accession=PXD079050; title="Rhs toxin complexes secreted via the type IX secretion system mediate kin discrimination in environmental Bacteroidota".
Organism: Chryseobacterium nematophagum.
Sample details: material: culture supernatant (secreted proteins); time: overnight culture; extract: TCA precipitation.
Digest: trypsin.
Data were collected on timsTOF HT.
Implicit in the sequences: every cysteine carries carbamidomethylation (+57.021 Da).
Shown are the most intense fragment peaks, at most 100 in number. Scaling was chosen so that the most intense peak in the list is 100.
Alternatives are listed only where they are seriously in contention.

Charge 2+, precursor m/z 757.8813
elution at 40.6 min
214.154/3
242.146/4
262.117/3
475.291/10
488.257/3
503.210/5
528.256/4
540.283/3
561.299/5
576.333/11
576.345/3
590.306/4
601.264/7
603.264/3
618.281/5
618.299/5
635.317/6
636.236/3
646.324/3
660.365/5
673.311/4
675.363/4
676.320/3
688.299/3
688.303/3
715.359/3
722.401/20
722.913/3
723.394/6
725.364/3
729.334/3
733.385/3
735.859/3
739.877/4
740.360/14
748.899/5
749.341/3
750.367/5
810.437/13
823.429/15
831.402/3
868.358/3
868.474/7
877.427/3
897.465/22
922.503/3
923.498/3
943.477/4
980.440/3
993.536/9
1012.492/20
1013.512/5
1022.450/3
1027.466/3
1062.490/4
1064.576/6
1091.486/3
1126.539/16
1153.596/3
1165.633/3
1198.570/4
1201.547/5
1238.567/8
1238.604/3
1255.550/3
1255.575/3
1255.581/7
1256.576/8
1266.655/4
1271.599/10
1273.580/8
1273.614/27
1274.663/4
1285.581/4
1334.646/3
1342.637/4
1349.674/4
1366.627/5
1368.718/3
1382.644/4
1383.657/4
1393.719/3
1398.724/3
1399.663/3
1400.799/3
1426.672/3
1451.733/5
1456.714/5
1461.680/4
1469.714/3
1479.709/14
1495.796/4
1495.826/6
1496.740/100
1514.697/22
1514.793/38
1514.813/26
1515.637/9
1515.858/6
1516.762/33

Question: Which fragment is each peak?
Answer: 475.291 [y4], 576.333 [y5], 723.394 [y6], 810.437 [y7], 897.465 [y8], 1012.492 [y9], 1126.539 [y10], 1273.614 [y11], 242.146 [b2], 618.281 [b5], 1255.550 [b11], 1255.581 [y11-H2O], 1256.576 [y11-NH3], 601.264 [b5-NH3], 688.299 [b6-NH3], 1022.450 [b9-H2O], 214.154 [a2]

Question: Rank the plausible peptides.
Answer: QIFNDSSFTSQLK, probability 99%

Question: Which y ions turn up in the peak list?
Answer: y4, y5, y6, y7, y8, y9, y10 and y11.